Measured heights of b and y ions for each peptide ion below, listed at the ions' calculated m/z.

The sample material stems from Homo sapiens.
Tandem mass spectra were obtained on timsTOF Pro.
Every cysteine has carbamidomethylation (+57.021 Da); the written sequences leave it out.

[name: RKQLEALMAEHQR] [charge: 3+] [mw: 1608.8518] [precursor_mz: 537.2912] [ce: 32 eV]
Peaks
413.2619 | 0.83 = b3
440.2365 | 0.33 = y3
569.2791 | 1.00 = y4
640.3162 | 0.41 = y5
771.3566 | 0.60 = y6
839.5098 | 0.54 = b7

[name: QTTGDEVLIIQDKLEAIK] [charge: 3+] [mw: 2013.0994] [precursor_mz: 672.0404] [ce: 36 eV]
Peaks
460.2766 | 0.76 = y4
529.3162 | 1.00 = y9++
573.3607 | 0.49 = y5
585.8583 | 1.00 = y10++
632.2522 | 0.66 = b6
642.4003 | 0.68 = y11++
691.9345 | 0.69 = y12++
701.4556 | 0.89 = y6
816.4825 | 0.77 = y7
842.4800 | 0.45 = y15++
844.4047 | 0.51 = b8
893.0038 | 0.61 = y16++
944.5411 | 0.32 = y8
1057.6252 | 0.36 = y9
1170.7092 | 0.35 = y10
1198.6313 | 0.83 = b11

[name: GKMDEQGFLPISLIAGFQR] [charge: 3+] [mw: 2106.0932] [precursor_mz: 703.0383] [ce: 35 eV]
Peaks
578.3045 | 0.90 = y5
691.3886 | 0.71 = y6
746.3138 | 0.17 = b7
891.5047 | 0.72 = y8
893.3822 | 1.00 = b8
1004.5887 | 0.48 = y9
1006.4662 | 0.64 = b9
1101.6415 | 0.90 = y10

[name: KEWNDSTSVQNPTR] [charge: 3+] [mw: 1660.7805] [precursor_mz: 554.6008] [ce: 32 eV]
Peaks
373.2194 | 1.00 = y3
431.1905 | 0.52 = b7++
487.2623 | 0.51 = y4
615.3209 | 0.52 = y5
714.3893 | 0.66 = y6
1047.4741 | 0.54 = b9

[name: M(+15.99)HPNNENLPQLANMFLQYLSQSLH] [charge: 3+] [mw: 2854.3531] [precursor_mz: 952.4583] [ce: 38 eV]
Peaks
285.1016 | 0.28 = b2
356.1928 | 0.25 = y3
483.7085 | 0.55 = b8++
484.2514 | 0.16 = y4
571.2834 | 1.00 = y5
596.2642 | 0.63 = b10++
652.8062 | 0.88 = b11++
684.3675 | 0.50 = y6
688.3248 | 0.72 = b12++
739.2828 | 0.31 = b6
740.8663 | 0.32 = y12++
745.3463 | 0.52 = b13++
810.8665 | 0.46 = b14++
847.4308 | 0.45 = y7
853.3257 | 0.46 = b7
884.4007 | 0.56 = b15++
940.9427 | 0.24 = b16++
945.4825 | 0.53 = y16++
966.4098 | 0.31 = b8
975.4894 | 0.39 = y8
1004.9720 | 0.59 = b17++
1059.0460 | 0.34 = y18++
1086.5037 | 0.56 = b18++
1088.5735 | 0.40 = y9
1191.5211 | 0.35 = b10
1235.6418 | 0.42 = y10
1304.6052 | 0.23 = b11
1489.6852 | 0.20 = b13
1664.8464 | 0.06 = y14

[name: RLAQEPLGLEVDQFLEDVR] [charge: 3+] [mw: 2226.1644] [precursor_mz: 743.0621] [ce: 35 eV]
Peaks
389.2143 | 0.40 = y3
404.7374 | 0.69 = b7++
433.2481 | 0.71 = b8++
469.2881 | 0.64 = b4
489.7902 | 0.76 = b9++
518.2569 | 0.61 = y4
554.3115 | 0.96 = b10++
598.3307 | 1.00 = b5
603.8457 | 0.90 = b11++
631.3409 | 0.80 = y5
661.3591 | 0.72 = b12++
695.3835 | 0.48 = b6
725.3884 | 0.94 = b13++
778.4094 | 0.68 = y6
798.9227 | 0.37 = b14++
808.4676 | 0.69 = b7
865.4890 | 0.24 = b8
906.4680 | 0.41 = y7
978.5731 | 0.42 = b9
1021.4949 | 0.29 = y8
1107.6157 | 0.28 = b10
1120.5634 | 0.51 = y9
1206.6841 | 0.22 = b11
1321.7111 | 0.17 = b12
1449.7697 | 0.30 = b13

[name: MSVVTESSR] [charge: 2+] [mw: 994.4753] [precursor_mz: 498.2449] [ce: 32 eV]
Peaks
318.1482 | 0.43 = b3
349.1830 | 0.75 = y3
478.2256 | 0.78 = y4
579.2733 | 1.00 = y5
678.3417 | 0.92 = y6
777.4101 | 0.48 = y7
821.3710 | 0.43 = b8
864.4421 | 0.08 = y8